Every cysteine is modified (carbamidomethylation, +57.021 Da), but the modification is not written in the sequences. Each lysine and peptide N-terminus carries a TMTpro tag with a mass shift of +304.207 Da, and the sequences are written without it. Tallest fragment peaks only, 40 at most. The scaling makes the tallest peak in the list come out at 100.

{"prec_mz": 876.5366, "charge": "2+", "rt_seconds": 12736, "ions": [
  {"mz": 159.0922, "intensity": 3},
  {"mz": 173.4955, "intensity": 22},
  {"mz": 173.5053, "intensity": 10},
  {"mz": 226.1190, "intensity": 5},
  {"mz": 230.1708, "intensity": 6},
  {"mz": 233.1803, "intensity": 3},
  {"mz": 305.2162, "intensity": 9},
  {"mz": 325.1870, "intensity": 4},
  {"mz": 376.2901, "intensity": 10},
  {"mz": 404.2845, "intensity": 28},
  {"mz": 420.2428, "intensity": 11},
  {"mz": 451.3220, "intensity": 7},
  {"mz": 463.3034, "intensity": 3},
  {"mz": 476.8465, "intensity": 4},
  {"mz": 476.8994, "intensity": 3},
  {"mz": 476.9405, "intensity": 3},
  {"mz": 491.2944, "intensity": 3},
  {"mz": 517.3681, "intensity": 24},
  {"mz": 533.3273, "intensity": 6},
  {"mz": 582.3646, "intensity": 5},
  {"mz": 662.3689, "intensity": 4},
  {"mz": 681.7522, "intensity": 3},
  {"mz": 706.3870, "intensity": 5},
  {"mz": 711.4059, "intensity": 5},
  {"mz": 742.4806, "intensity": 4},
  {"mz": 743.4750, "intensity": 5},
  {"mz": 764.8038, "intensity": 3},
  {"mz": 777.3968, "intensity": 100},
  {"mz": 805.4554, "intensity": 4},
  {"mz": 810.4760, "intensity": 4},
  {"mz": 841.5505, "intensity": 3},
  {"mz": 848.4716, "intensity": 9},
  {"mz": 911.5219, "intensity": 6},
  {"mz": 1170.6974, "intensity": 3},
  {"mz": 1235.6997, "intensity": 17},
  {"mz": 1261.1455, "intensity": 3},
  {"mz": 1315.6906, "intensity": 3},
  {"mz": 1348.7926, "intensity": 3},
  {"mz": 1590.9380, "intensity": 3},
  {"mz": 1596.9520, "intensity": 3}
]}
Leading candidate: VIPQVTVEMK, very high, 99%
Chemical formula: C67[13C]14H140N14[15N]4O21S
Error: +4.2 ppm
Bonds covered: 8 of 9
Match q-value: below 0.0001
From protein: DNA topoisomerase 2-alpha (Top2a, Q01320)
Species: Mus musculus
Neutral mass: 1751.059 Da
Fragment matches: b1 (404.2845); b2 (517.3681); y8 (1235.6997); a1 (376.2901); intact tag (305.2162); y1 (451.3220); y5 (911.5219); y2 (582.3646); y3 (711.4059); int(PQV) (325.1870); b4 (742.4806); y4 (810.4760); y9 (1348.7926); b5 (841.5505)

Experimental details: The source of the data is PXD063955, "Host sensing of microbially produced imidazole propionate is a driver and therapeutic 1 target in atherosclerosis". Derived from Mus musculus. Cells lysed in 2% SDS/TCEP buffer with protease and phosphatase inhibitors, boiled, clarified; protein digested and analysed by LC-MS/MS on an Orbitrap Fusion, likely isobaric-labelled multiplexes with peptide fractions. Protease for the digest: trypsin. Fragmentation by HCD; spectra measured on Orbitrap Fusion.